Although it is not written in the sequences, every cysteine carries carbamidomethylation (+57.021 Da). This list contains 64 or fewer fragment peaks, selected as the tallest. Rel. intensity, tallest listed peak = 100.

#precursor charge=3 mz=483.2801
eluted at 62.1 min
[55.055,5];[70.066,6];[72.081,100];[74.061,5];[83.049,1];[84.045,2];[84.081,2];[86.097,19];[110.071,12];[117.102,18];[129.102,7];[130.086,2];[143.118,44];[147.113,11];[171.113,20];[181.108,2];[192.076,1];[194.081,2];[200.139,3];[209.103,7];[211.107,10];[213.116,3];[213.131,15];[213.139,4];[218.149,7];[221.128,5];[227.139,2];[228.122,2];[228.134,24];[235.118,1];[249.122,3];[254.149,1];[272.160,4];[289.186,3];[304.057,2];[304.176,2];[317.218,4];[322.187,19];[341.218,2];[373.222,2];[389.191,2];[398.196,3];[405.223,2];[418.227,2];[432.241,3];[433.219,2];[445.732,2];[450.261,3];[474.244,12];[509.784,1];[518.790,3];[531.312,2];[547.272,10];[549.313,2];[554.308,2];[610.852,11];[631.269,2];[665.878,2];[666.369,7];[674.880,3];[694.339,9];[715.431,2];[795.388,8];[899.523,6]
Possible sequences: {"VQIAHPSALLEAAK": "secure, 99%"}
Modifications: none; Theoretical neutral mass: 1446.8195 Da; Share of listed intensity explained: 60%; Cleavages seen: 11 of 13; Organism: Cryptococcus neoformans; Measured neutral mass: 1446.818 Da; Order not fixed by the main ion series: P6-S7, A8-L9
Peak annotations: 70.07 [Imm-P], 72.08 [Imm-V], 74.06 [y(1)^2+], 84.05 [Imm-E-H2O], 84.08 [Imm-K-NH3], 86.10 [Imm-L/I], 110.07 [Imm-H], 129.10 [y(1)-H2O], 130.09 [y(1)-NH3], 147.11 [y(1)], 181.11 [AH-CO internal], 200.14 [a(2)], 209.10 [AH internal], 211.11 [b(2)-NH3], 218.15 [y(2)], 228.13 [b(2)], 235.12 [HP internal], 272.16 [y(3)-NH3], 289.19 [y(3)], 322.19 [IAH internal], 341.22 [b(3)], 418.23 [y(4)], 450.26 [y(9)^2+], 509.78 [y(10)-H2O^2+], 518.79 [y(10)^2+], 531.31 [y(5)], 549.31 [b(5)], 554.31 [y(11)^2+], 610.85 [y(12)^2+], 665.88 [y(13)-H2O^2+], 666.37 [y(13)-NH3^2+], 674.88 [y(13)^2+], 715.43 [y(7)], 899.52 [y(9)]

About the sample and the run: The sample under study is from Cryptococcus neoformans VNI. Recorded for this sample: strain: clinical isolate 2807 (VNI); material: cytoplasmic protein extract of yeast cells; medium: minimal medium. The digestion used trypsin. Instrument of acquisition: Q Exactive HF.